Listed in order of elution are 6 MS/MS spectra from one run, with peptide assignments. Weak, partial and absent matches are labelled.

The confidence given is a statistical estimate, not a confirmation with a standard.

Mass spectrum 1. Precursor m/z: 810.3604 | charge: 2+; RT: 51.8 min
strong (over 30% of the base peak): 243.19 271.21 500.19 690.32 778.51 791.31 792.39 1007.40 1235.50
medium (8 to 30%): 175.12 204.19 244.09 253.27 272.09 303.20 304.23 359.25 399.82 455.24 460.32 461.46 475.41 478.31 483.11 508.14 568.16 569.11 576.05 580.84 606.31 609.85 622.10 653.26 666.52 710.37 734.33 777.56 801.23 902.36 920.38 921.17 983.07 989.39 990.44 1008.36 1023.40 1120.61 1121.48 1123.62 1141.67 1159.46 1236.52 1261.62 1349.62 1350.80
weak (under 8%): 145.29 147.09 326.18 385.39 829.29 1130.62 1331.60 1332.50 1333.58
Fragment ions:
1007.40	y9
500.19	b4
791.31	y7
243.19	a2
690.32	y6
792.39	y7 M+1
271.21	b2
1235.50	y11
1120.61	y10
920.38	y8
801.23	p-H2O^2
1121.48	y10 M+1
1008.36	y9 M+1
1349.62	y12
175.12	y1
989.39	y9-H2O
483.11	b4-NH3
1236.52	y11 M+1
902.36	y8-H2O or a8
1350.80	y12 M+1
829.29	b7
Likeliest peptide: (ac)-DLNDLSETTNGENR
Assignment confidence: likely
Measured neutral mass: 1618.706 Da

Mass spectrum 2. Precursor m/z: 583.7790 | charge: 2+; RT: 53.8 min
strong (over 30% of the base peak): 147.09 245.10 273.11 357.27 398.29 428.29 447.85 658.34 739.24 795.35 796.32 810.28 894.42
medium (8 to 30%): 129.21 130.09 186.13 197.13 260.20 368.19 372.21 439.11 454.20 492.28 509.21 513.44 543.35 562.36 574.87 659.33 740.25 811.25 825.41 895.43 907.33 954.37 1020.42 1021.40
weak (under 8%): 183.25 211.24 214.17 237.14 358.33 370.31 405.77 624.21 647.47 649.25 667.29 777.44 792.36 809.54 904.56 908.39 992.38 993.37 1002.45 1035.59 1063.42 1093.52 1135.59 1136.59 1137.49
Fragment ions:
795.35	y7
245.10	a2
273.11	b2
810.28	b7
398.29	y7^2
894.42	y8
147.09	y1
658.34	y6
796.32	y7 M+1
447.85	y8^2
428.29	y4
739.24	b6
357.27	y3
130.09	y1-NH3
513.44	y9^2
811.25	b7 M+1
1020.42	b9
574.87	p-H2O^2
895.43	y8 M+1
543.35	y5
509.21	b4
659.33	y6 M+1
372.21	b3
260.20	y2
907.33	b8
1021.40	b9 M+1
740.25	b6 M+1
454.20	b8^2
624.21	b5
992.38	a9
405.77	b7^2
777.44	y7-H2O
792.36	b7-H2O
370.31	b6^2
358.33	y3 M+1
908.39	b8 M+1
1002.45	b9-H2O
Likeliest peptide: (+26)-DMVHDDAPLK
Assignment confidence: likely
Measured neutral mass: 1165.543 Da

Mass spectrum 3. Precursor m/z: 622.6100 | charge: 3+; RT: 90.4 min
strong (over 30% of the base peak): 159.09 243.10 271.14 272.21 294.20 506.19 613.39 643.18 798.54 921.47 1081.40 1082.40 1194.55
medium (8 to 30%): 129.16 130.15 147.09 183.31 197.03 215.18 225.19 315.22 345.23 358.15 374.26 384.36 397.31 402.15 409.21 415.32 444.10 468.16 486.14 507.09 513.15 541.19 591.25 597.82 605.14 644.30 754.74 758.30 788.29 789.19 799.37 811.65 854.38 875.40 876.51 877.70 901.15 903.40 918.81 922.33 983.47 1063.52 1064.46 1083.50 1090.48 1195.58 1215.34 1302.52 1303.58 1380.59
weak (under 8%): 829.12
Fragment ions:
1081.40	y8
159.09	imm(W)
294.20	y2
243.10	a2
1194.55	y9
506.19	y4
271.14	b2
1082.40	y8 M+1
798.54	y13^2
921.47	y7
643.18	y5
486.14	b5
1195.58	y9 M+1
129.16	y1-H2O
147.09	y1
597.82	y9^2
541.19	y8^2
409.21	y3
507.09	y4 M+1
758.30	y6
1380.59	y10
903.40	y7-H2O
754.74	y12^2
922.33	y7 M+1
468.16	b5-H2O
358.15	b3
1090.48	b9-H2O
384.36	b7-H2O^2
Likeliest peptide: (ac)-VESGAWIC(cam)YDHPDFK
Assignment confidence: very likely
Monoisotopic mass: 1864.8090 Da
Precursor mass error: -0.5 ppm
Intensity explained: 61%
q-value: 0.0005
Protein's organism: Danio rerio
Measured neutral mass: 1864.808 Da

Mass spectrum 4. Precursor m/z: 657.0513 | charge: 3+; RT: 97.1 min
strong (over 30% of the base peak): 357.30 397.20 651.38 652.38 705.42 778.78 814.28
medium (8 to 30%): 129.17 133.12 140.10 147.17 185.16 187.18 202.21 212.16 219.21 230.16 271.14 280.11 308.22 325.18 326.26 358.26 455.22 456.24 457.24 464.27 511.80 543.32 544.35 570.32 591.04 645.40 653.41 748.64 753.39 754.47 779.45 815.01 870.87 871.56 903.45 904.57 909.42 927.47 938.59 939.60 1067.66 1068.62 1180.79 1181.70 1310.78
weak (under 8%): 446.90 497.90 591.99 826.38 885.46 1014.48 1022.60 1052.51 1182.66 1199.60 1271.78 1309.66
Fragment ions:
651.38	p-H2O^3
357.30	y3
778.78	y13^2
814.28	y14^2
705.42	y12^2
397.20	b4-NH3
326.26	b3-NH3
147.17	y1
870.87	y15^2
358.26	y3 M+1
753.39	y7
591.04	y10^2
212.16	b2-H2O
748.64	b13-H2O^2
544.35	b5-NH3
230.16	b2
129.17	y1-H2O
1067.66	y9
202.21	a2
325.18	b3-H2O
938.59	y8
543.32	b5-H2O or y14^3
1180.79	y10
885.46	b8-NH3
1309.66	y11
1199.60	b10-NH3
1014.48	b9-NH3
Likeliest peptide: QTLAFVEIEK(cam)TPVVPIK
Assignment confidence: likely
Measured neutral mass: 1968.132 Da

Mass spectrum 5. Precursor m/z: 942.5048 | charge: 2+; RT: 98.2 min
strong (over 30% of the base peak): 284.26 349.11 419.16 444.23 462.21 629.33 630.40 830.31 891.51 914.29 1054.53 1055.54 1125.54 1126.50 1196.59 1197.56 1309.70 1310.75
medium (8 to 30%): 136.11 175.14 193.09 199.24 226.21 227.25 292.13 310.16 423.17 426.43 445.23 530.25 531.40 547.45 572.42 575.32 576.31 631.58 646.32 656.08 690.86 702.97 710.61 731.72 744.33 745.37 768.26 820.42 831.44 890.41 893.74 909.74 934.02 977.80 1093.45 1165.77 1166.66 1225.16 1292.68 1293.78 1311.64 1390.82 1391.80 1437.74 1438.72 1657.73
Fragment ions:
1196.59	y10
1125.54	y9
629.33	y5
1054.53	y8
891.51	y7
1309.70	y11
444.23	y4
284.26	b3
630.40	y5 M+1
227.25	b2
199.24	a2
136.11	imm(Y)
1292.68	y11-NH3
1437.74	y12
744.33	y6
1438.72	y12 M+1
575.32	b5
820.42	y14-H2O^2 or b14^2
1657.73	y14
646.32	y11-H2O^2
175.14	y1
1293.78	y11-NH3 M+1
Likeliest peptide: LLGYQLAAYFDK(cam)PTAR
Assignment confidence: likely
Competing matches: LLGYQLAAYFD(cam)KPTAR - long shot
Measured neutral mass: 1882.995 Da

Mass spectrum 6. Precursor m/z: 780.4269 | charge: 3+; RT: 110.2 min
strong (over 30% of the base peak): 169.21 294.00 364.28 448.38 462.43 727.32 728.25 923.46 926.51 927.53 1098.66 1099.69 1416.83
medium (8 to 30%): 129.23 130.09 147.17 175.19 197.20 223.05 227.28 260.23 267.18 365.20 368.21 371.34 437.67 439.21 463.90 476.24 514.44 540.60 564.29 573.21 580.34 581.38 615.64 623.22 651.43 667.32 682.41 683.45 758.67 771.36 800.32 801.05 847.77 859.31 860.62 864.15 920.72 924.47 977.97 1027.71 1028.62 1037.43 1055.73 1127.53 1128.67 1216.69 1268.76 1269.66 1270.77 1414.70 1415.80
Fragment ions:
727.32	b6
462.43	b8^2
364.28	b6^2
728.25	b6 M+1
926.51	y8
1098.66	y10
923.46	b8
1268.76	y12
1415.80	y13
463.90	y8^2
267.18	b2
147.17	y1
1269.66	y12 M+1
1127.53	b10
682.41	y6
1027.71	y9 or y19-H2O^2
564.29	b10^2
439.21	a4
514.44	y9^2
580.34	b5
368.21	b3
260.23	y2
Likeliest peptide: HETVIM(ox)PVFGIATPFHIATIK selected as M+1
Assignment confidence: near certain
Monoisotopic mass: 2337.2555 Da
Intensity explained: 45%
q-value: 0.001
Protein's organism: Danio rerio
Measured neutral mass: 2338.259 Da (M+1 peak)

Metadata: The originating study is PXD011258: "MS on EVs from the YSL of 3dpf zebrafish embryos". Biological source: Danio rerio. Embryos dissociated with collagenase I; exosomes isolated from supernatant by ultracentrifugation; GFP-trap enrichment; nanoLC C18 100 min gradient on Orbitrap Fusion, HCD with ion trap MS2. Sample conditions: material: extracellular vesicles. Enzymatic digestion was performed using trypsin. The fragmentation method was HCD, and the measurements were made on LTQ Orbitrap. Expect fragment mass errors of up to 0.5 m/z.